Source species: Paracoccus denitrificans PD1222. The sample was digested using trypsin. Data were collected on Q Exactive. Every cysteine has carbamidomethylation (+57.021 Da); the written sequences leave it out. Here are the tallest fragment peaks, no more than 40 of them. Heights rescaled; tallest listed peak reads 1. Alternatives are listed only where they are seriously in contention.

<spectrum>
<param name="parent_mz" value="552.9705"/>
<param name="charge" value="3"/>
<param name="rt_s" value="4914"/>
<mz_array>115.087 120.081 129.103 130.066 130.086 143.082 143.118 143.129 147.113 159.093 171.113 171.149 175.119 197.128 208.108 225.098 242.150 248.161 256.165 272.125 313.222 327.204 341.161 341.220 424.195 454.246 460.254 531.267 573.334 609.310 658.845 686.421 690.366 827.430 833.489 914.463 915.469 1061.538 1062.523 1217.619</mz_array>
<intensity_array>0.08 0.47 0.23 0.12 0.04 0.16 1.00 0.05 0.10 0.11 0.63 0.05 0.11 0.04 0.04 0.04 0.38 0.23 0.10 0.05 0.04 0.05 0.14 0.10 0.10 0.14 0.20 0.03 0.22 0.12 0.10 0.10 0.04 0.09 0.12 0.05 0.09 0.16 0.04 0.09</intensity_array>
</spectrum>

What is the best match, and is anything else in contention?
1. GIAVVGVFSHEIAETK 99%

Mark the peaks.
imm F = 120.081, y1-H2O = 129.103, y1-NH3 = 130.086, a2 = 143.118, y1 = 147.113, b2 = 171.113, internal SH = 225.098, b3 = 242.150, y2 = 248.161, internal VVG = 256.165, a4 = 313.222, internal AVVG = 327.204, b4 = 341.220, y9 2+ = 531.267, y11 2+ = 609.310, y12 2+ = 658.845, y6 = 690.366, y7 = 827.430, y8 = 914.463, y9 = 1061.538, y11 = 1217.619
Probable second peptide in the scan: AAEFLIGDRL/2 at m/z 552.81, with b2 = 143.082, b3 = 272.125, y4 = 460.254, y5 = 573.334, y6 = 686.421, y7 = 833.489